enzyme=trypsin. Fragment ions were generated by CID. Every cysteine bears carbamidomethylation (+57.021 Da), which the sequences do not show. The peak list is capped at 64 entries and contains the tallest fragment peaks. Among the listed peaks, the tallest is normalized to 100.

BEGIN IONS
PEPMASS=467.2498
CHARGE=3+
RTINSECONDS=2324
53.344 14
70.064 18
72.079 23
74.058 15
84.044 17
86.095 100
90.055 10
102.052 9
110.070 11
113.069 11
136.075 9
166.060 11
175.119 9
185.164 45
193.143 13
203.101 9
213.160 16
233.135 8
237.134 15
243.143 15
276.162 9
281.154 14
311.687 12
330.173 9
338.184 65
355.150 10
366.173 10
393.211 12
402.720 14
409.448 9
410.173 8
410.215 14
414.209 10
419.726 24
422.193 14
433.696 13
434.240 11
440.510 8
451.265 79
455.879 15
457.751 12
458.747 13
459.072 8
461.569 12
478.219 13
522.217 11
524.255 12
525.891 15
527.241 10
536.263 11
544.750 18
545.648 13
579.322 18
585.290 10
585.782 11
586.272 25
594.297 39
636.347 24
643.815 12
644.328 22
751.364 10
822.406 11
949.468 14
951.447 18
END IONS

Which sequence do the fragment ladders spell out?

The 3+ precursor at m/z 467.2498 corresponds to a neutral mass of 1398.728 Da.

From the C-terminus, the y series, with water plus one proton (19.018) as its origin:
y1 175.119: +156.101 = R
y2 338.184: +163.065 = Y
y3 451.265: +113.081 = L/I
y4 579.322: +128.057 = Q
y5 636.347: +57.025 = G
y6 751.364: +115.017 = D
y7 822.406: +71.042 = A
y8 951.447: +129.041 = E
Interval from the last y ion to the full peptide (MH+): 448.29 = a gap, not read here

The b ions, taken from the N-terminus, build up from a proton (1.007):
b2 213.160: +212.153 = a gap that fits L/I + V (order open)
b 949.468: +736.308 = a gap, not read here
End of the b ladder to MH+ - H2O: 432.26 = a gap, not read here

Across the two ladders, b 213.160 to the complement of y 951.447: 236.14 = a gap that fits H + V (order open)

Sequence with mass gaps: {212.153}{236.14}EADGQLYR. L stands for leucine or isoleucine, which have the same mass.

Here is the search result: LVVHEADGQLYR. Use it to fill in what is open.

The gap of 212.153 is LV, calculated 212.152.
The gap of 236.14 is VH, calculated 236.127.
Whole peptide: calculated 1398.726 Da, measured 1398.728.

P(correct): 0.99
Peak identities:
- L/I immonium, 86.10
- y3, 451.27
- y2, 338.18
- a2, 185.16
- y10++, 594.30
- y5, 636.35
- V immonium, 72.08
- y9++, 544.75
- y8, 951.45
- y4, 579.32
- E-H2O immonium, 84.04
- b2, 213.16
- int. VH, 237.13
- b9, 949.47
- parent-NH3+++, 461.57
- y7, 822.41
- y3-NH3, 434.24
- H immonium, 110.07
- y10-NH3++, 585.78
- y10-H2O++, 585.29
- int. VHE, 366.17
- y6, 751.36
- y1, 175.12
- Y immonium, 136.08